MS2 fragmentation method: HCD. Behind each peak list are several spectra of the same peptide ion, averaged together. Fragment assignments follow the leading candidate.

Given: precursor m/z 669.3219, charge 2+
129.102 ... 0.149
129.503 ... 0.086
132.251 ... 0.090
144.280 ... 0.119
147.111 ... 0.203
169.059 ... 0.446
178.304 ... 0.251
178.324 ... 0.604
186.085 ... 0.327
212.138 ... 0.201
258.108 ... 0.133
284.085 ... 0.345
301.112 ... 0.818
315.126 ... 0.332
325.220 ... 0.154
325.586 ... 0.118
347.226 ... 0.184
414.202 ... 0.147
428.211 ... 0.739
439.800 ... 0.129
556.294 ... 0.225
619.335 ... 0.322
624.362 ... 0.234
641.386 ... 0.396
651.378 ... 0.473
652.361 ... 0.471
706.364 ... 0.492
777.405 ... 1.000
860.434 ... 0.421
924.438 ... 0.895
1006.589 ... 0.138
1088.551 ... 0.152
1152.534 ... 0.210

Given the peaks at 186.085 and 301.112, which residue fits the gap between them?
The two peaks differ by 115.027; this matches aspartate (D), residue mass 115.027.

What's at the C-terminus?
The residue is lysine (K).

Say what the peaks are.
y1 (147.111), y3 (347.226), y6 (619.335), y7 (706.364), y8 (777.405), y9 (924.438), y11 (1152.534), b2 (186.085), b3 (301.112), y1-H2O (129.102), y9-CH4SO (860.434), y11-CH4SO (1088.551), b2-NH3 (169.059), b3-NH3 (284.085)

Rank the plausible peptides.
GQDLM(ox)ASGNTTVK, probability 0.99

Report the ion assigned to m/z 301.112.
The signal at m/z 301.112 corresponds to b3, namely the first 3 residues (GQD), charge 1+.

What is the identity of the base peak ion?
m/z 777.405: y8, the last 8 residues (ASGNTTVK), charge 1+.